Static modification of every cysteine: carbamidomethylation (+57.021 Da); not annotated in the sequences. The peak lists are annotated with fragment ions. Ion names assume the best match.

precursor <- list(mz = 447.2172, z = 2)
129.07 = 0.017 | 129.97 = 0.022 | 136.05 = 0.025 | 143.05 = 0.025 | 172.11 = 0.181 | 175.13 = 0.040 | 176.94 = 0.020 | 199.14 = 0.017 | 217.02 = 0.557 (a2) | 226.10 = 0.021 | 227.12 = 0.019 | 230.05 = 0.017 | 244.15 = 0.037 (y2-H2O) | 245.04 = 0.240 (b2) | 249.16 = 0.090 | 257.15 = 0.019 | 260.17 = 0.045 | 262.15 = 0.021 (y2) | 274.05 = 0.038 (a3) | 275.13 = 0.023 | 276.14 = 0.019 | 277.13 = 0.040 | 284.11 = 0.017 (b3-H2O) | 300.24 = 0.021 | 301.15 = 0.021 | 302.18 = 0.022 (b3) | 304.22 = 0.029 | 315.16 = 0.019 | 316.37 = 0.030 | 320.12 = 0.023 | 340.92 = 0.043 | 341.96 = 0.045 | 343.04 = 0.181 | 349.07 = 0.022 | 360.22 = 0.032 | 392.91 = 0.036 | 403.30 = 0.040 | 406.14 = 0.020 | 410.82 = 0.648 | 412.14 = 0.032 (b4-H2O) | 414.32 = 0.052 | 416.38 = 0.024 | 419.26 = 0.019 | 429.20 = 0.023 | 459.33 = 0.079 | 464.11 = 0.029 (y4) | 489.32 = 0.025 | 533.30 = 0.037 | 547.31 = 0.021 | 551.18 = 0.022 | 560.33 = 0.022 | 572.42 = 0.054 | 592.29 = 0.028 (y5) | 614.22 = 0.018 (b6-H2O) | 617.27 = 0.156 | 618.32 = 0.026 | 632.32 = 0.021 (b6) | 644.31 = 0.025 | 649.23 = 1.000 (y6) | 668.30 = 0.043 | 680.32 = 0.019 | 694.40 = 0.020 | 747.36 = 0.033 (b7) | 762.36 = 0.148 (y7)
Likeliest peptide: MIGQAMDK, 0.99
PTMs: none; Chemical formula: C36H64N10O12S2; Theoretical neutral mass: 892.4147 Da; Mass error: +5.8 ppm; Bonds covered: 6 of 7; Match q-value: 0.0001; Measured neutral mass: 892.420 Da

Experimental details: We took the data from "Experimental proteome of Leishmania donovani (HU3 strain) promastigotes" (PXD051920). Taxonomy: Leishmania donovani. Sample details: strain: HU3; material: promastigote cells; time: mid-logarithmic growth phase; medium: RPMI with 10% fetal bovine serum and hemin. The protein sample was treated with trypsin for digestion. MS used: LTQ Orbitrap Velos. Fragments were measured at unit resolution, so match them within 0.5 m/z.